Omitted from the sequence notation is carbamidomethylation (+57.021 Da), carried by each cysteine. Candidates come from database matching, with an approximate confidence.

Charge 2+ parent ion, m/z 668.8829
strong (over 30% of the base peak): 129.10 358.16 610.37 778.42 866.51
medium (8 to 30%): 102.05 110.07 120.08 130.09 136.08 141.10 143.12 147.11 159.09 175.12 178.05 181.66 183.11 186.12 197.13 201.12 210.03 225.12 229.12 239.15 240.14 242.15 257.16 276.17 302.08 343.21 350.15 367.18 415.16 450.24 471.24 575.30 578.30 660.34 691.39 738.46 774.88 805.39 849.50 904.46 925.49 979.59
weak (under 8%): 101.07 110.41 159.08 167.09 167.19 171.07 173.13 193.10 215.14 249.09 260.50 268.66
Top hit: [+27.9949]-SLEIQKPAVAPR
Conf.: 55%
Competing matches: S[+27.9949]LEIQKPAVAPR, probability 20%
Too few site-determining ions to place the modification firmly.
Precursor neutral mass: 1335.751 Da
Fragment matches under the best match: y1 175.12, y3 343.21, y6 610.37, y7 738.46, y8 866.51, y9 979.59, b2 229.12, b3 358.16, b4 471.24, y8-NH3 849.50, a2 201.12, int(AVA) 242.15, immonium Q 101.07, immonium E 102.05

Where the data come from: Origin (species): Mus musculus. Experimental condition: material: keratinocytes; genotype: Cre-inducible TurboID-MAP3K1 transgenic. The peptides come from proteins digested with trypsin. MS instrument: Orbitrap Eclipse | fragmentation: HCD.